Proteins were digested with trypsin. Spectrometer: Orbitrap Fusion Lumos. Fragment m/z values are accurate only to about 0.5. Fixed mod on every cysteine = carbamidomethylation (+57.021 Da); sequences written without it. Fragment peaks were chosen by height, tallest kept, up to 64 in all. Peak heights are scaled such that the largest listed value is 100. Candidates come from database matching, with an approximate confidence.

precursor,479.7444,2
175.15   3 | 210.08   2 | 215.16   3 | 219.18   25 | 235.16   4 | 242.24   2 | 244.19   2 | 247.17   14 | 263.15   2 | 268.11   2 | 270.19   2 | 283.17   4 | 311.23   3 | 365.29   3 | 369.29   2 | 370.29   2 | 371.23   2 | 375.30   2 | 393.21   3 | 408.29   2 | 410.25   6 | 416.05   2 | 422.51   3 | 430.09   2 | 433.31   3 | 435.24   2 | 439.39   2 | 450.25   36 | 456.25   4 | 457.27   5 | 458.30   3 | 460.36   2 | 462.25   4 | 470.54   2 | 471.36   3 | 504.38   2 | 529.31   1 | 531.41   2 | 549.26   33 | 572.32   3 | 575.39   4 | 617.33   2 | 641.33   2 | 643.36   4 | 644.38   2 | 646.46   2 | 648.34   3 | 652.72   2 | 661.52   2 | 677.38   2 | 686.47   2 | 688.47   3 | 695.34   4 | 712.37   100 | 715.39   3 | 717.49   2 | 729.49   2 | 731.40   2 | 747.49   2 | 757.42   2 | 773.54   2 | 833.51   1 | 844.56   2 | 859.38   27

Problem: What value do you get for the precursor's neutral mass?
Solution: Take the m/z, subtract 1.00728, multiply what remains by 2, and you get 957.474 Da.

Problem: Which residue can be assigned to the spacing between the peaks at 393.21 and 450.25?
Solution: That is a gap of 57.04, so it matches glycine (G) (residue mass 57.02).

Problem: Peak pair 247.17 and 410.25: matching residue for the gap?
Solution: The observed gap, 163.08, agrees with the residue mass of tyrosine (Y), 163.06.

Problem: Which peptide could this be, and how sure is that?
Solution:
#1 VFYVGMSR	high, 99%

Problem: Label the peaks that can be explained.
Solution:
175.15 → y1
219.18 → a2
247.17 → b2
393.21 → y3
410.25 → b3
433.31 → y4-17
450.25 → y4
549.26 → y5
695.34 → y6-17
712.37 → y6
859.38 → y7

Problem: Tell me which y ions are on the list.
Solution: y1, y3, y4, y5, y6 and y7.

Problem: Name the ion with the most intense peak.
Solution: The ion y6 gives the peak at m/z 712.37; it corresponds to the last 6 residues (YVGMSR), charge 1+.

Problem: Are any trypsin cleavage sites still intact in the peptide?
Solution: None present.